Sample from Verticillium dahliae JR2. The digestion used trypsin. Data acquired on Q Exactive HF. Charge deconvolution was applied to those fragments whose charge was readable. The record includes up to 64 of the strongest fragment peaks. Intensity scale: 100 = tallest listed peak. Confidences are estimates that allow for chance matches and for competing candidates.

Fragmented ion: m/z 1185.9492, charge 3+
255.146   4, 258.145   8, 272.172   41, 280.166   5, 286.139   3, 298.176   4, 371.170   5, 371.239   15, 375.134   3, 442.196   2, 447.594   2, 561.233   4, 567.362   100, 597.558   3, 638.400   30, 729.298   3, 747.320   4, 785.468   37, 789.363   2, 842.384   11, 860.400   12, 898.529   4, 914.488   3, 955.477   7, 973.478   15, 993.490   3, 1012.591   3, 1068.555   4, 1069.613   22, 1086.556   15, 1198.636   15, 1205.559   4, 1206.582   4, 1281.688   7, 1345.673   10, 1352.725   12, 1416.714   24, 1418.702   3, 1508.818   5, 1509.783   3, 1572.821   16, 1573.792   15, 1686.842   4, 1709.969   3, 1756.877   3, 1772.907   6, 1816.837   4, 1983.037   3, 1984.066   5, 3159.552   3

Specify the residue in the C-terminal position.
Arginine, R.

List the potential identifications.
- ATSAETADLLLLDVC(+57.02)PLSLGVAM(+15.99)EGNIFAPVVPR (almost certain, 99%)

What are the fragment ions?
272.172 [y2], 371.239 [y3], 567.362 [y5], 638.400 [y6], 785.468 [y7], 1012.591 [y9], 1069.613 [y10], 1198.636 [y11], 1345.673 [y12], 1416.714 [y13], 1572.821 [y15], 1772.907 [y17], 1983.037 [y19], 747.320 [b8], 860.400 [b9], 973.478 [b10], 1086.556 [b11], 1573.792 [b15], 1984.066 [b19], 255.146 [y2-NH3], 1281.688 [y12-CH4SO], 1352.725 [y13-CH4SO], 1508.818 [y15-CH4SO], 442.196 [b5-H2O], 729.298 [b8-H2O], 842.384 [b9-H2O], 955.477 [b10-H2O], 1068.555 [b11-H2O], 258.145 [internal-SLG], 280.166 [internal-PLS-H2O], 298.176 [internal-PLS], 375.134 [internal-DVC(+57.02)]

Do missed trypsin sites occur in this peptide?
The peptide contains none.

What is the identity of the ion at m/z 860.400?
The peak at m/z 860.400 is b9: the first 9 residues (ATSAETADL), charge 1+.

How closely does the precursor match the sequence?
Calculated m/z: 1185.9528; error: -3.0 ppm.

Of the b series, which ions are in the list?
b8, b9, b10, b11, b15 and b19.